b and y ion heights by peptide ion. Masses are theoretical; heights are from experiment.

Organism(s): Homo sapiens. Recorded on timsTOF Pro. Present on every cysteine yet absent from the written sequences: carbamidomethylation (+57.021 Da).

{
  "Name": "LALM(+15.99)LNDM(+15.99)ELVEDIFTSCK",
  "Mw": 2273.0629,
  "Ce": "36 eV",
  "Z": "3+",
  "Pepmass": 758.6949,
  "Mz": [298.213,307.143,378.191,394.175,445.248,495.223,500.226,558.332,642.292,672.375,755.376,787.402,801.855,870.403,934.437,999.445,1045.478,1063.480,1098.514,1176.564,1211.598],
  "abundance": [210,297,478,565,630,999,709,413,789,348,456,210,369,840,174,702,174,72,362,369,268],
  "label": ["b3","y2","y6++","y3","b4","y4","y8++","b5","y5","b6","y6","b7","y13++","y7","b8","y8","y17++","b9","y9","b10","y10"]
}

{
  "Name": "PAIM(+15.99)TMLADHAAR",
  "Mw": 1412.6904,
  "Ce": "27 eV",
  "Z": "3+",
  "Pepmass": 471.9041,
  "Mz": [246.156,282.181,317.193,377.204,429.217,442.724,454.252,493.248,530.264,566.766,569.279,623.308,640.316,658.826,661.305,753.400,774.389,884.441,985.488,1132.524],
  "abundance": [296,292,530,601,393,323,234,376,385,234,888,97,999,447,234,345,248,323,168,62],
  "label": ["y2","b3","y3","y7++","b4","y8++","y4","y9++","b5","y10++","y5","y11++","y6","y12++","b6","y7","b7","y8","y9","y10"]
}

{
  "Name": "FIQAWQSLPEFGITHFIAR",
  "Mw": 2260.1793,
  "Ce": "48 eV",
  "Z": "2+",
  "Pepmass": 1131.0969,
  "Mz": [246.156,261.160,359.240,389.218,460.255,506.309,643.367,646.335,744.415,774.393,857.499,861.425,914.521,974.509,1061.589,1287.684,1400.769,1487.801,1517.779,1615.859],
  "abundance": [999,407,456,737,951,863,844,699,475,437,262,844,534,107,262,495,97,504,437,107],
  "label": ["y2","b2","y3","b3","b4","y4","y5","b5","y6","b6","y7","b7","y8","b8","y9","y11","y12","y13","b13","y14"]
}

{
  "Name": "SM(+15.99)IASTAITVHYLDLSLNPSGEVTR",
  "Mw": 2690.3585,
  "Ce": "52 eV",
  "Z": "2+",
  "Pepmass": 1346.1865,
  "Mz": [375.235,607.276,678.313,745.384,859.427,1172.627,1400.738],
  "abundance": [313,999,253,759,927,421,614],
  "label": ["y3","b6","b7","y7","y8","y11","y13"]
}

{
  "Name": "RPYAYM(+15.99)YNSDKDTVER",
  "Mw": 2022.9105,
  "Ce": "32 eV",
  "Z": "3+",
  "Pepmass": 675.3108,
  "Mz": [254.161,304.162,374.203,399.684,403.230,475.233,488.262,504.278,532.254,538.237,613.786,619.305,639.266,651.325,687.304,747.400,760.827,798.360,862.427,934.412,949.458,961.424,1063.501,1075.467],
  "abundance": [505,372,536,743,238,981,554,152,341,432,378,999,402,993,396,262,646,682,402,487,165,171,225,378],
  "label": ["b2","y2","y6++","b6++","y3","y8++","b4","y4","y9++","b8++","y10++","y5","b10++","b5","y11++","y6","b12++","b6","y7","y15++","y8","b7","y9","b8"]
}

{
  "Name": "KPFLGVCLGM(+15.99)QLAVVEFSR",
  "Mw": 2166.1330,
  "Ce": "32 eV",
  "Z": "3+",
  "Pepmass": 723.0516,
  "Mz": [404.222,409.219,458.260,486.307,486.770,524.793,538.262,543.329,560.288,598.311,624.317,637.330,642.397,680.859,716.378,736.399,763.379,765.912,802.428,807.436,915.512,920.520,971.500,972.534,1048.579,1119.569,1247.628],
  "abundance": [422,309,398,276,536,536,755,162,414,690,755,999,300,593,593,593,325,707,187,950,447,268,690,292,171,333,106],
  "label": ["y7++","y3","b8++","b4","b9++","y9++","y4","b5","b10++","y10++","b11++","y5","b6","b12++","b13++","y6","y13++","b14++","b7","y7","b8","y8","y17++","b9","y9","b10","b11"]
}

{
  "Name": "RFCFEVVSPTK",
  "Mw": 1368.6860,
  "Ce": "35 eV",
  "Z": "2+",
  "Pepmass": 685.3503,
  "Mz": [345.213,432.245,464.207,531.314,611.276,630.382,740.318,759.425,839.387,906.493,938.455,1025.487,1066.524,1213.592,1223.588],
  "abundance": [999,419,539,120,267,209,685,214,141,199,178,492,58,141,146],
  "label": ["y3","y4","b3","y5","b4","y6","b5","y7","b6","y8","b7","b8","y9","y10","b10"]
}

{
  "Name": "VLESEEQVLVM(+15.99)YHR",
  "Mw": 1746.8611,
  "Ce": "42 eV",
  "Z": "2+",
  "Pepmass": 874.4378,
  "Mz": [213.160,312.178,342.202,429.234,475.241,558.277,622.277,687.320,721.345,815.378,834.429,914.447,933.497,1027.531,1061.556,1126.599,1190.599,1273.634,1319.641,1406.673,1535.716,1573.757],
  "abundance": [431,386,494,426,607,295,760,420,999,312,579,261,494,142,431,204,204,221,312,261,204,284],
  "label": ["b2","y2","b3","b4","y3","b5","y4","b6","y5","b7","y6","b8","y7","b9","y8","b10","y9","b11","y10","y11","y12","b13"]
}

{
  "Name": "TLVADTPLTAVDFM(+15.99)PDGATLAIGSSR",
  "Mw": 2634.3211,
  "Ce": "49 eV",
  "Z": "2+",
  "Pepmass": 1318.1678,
  "Mz": [262.151,314.207,406.204,500.271,519.289,590.326,601.319,698.372,703.410,804.457,811.456,912.504,932.516,983.541,1047.543,1082.609,1144.596,1438.699,1553.726],
  "abundance": [544,396,860,514,564,99,999,247,504,406,594,594,791,613,247,198,376,504,366],
  "label": ["y2","b3","y4","b5","y5","y6","b6","b7","y7","y8","b8","b9","y10","b10","y11","b11","y12","y14","y15"]
}

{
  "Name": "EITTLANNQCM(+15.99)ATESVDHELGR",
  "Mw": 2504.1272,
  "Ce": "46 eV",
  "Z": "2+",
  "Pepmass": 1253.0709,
  "Mz": [345.224,558.313,611.326,629.350,726.353,912.453,1041.496],
  "abundance": [925,426,703,999,759,759,500],
  "label": ["y3","b5","y5","b6","y6","y8","y9"]
}

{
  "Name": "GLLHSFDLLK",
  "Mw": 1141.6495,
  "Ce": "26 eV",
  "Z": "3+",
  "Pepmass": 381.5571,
  "Mz": [260.197,328.182,373.281,385.695,421.256,430.237,486.779,488.308,508.288,635.376,722.408,770.383,859.467],
  "abundance": [910,495,465,544,692,999,643,594,514,435,999,445,99],
  "label": ["y2","b6++","y3","b7++","b4","y7++","y8++","y4","b5","y5","y6","b7","y7"]
}

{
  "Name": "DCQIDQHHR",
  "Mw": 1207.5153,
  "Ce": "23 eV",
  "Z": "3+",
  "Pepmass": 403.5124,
  "Mz": [225.122,276.065,312.178,346.665,403.207,404.123,449.237,517.208,547.251,577.295,692.322,805.406],
  "abundance": [569,419,419,999,156,145,502,307,329,659,430,257],
  "label": ["y3++","b2","y2","y5++","y6++","b3","y3","b4","y8++","y4","y5","y6"]
}

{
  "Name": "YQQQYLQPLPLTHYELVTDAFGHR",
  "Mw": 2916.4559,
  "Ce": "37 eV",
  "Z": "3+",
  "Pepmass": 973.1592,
  "Mz": [292.129,312.178,369.199,420.188,516.268,548.246,587.305,654.323,702.332,711.310,722.852,773.376,803.379,805.920,824.394,878.444,887.452,902.448,934.986,952.452,983.513,1008.515,1015.532,1047.542,1049.505,1058.049,1104.084,1144.575,1162.589,1166.086,1185.616,1249.645,1275.139,1307.638,1313.674,1372.726,1444.697],
  "abundance": [793,58,418,660,423,919,433,227,444,619,407,116,465,396,407,322,275,254,428,529,999,243,349,380,264,132,507,238,291,217,338,423,285,238,270,137,137],
  "label": ["b2","y2","y3","b3","y4","b4","y5","y11++","y6","b5","y12++","y13++","y7","b13++","b6","y15++","b14++","y8","y16++","b7","y17++","b16++","y9","y18++","b8","b17++","y19++","y10","b9","b19++","y20++","y21++","b21++","y11","y22++","b11","y12"]
}

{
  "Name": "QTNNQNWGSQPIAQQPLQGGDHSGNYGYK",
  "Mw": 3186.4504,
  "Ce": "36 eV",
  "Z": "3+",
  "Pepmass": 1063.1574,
  "Mz": [230.114,367.198,458.199,530.261,549.236,577.747,586.258,641.776,700.301,701.325,746.844,788.357,810.874,874.903,886.380,910.422,943.402,1015.490,1030.434,1079.519,1123.035,1151.546,1154.486,1158.492,1244.586,1255.545,1282.545,1301.607,1368.629,1492.682,1620.740],
  "abundance": [414,480,204,204,460,999,368,453,171,151,513,270,526,401,506,302,309,532,158,762,256,401,302,66,322,243,151,486,66,302,66],
  "label": ["b2","y3","b4","y4","y10++","y11++","b5","y12++","b6","y6","y14++","y7","y15++","y16++","b7","y17++","b8","y19++","b9","y20++","y21++","y22++","y11","b10","y23++","b11","y12","y24++","b12","y14","y15"]
}